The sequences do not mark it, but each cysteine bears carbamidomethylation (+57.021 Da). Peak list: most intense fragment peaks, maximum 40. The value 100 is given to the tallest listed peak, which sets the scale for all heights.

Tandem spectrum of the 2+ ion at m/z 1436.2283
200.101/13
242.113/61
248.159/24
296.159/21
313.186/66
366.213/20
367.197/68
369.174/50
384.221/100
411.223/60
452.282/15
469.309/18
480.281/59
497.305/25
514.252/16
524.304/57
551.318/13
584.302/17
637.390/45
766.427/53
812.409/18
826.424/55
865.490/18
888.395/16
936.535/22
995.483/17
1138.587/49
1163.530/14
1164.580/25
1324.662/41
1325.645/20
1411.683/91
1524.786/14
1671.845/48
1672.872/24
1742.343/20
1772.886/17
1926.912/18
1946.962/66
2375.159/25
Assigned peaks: 248.159 = y2, 411.223 = y3, 524.304 = y4, 637.390 = y5, 766.427 = y6, 865.490 = y7, 936.535 = y8, 1138.587 = y10, 1324.662 = y12, 1411.683 = y13, 1524.786 = y14, 1671.845 = y15, 1772.886 = y16, 1946.962 = y18, 2375.159 = y22, 200.101 = b2, 313.186 = b3, 384.221 = b4, 497.305 = b5, 826.424 = b8, 296.159 = b3-NH3, 366.213 = b4-H2O, 367.197 = b4-NH3, 480.281 = b5-NH3, 551.318 = b6-NH3, 995.483 = b10-NH3, 469.309 = a5
Peptide: QALAIAEEVSSTFLSGESDAVELLYTK
Reliability: 0.99
Theoretical neutral mass: 2870.4437 Da
Precursor mass error: -0.6 ppm
Share of listed intensity explained: 78%
Bonds covered: 19 of 26
From protein: ATP synthase gamma chain, chloroplastic (ATPC, Q41075)
Order not fixed by the main ion series: Q1-A2, A6-E8, G16-E17, S18-D19, T26-K27

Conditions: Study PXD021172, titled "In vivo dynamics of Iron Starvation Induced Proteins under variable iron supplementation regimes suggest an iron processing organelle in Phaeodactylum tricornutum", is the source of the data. Taxon: Phaeodactylum tricornutum. Experimental condition: material: cells. For digestion, trypsin was used. Acquisition was done on Q Exactive Plus.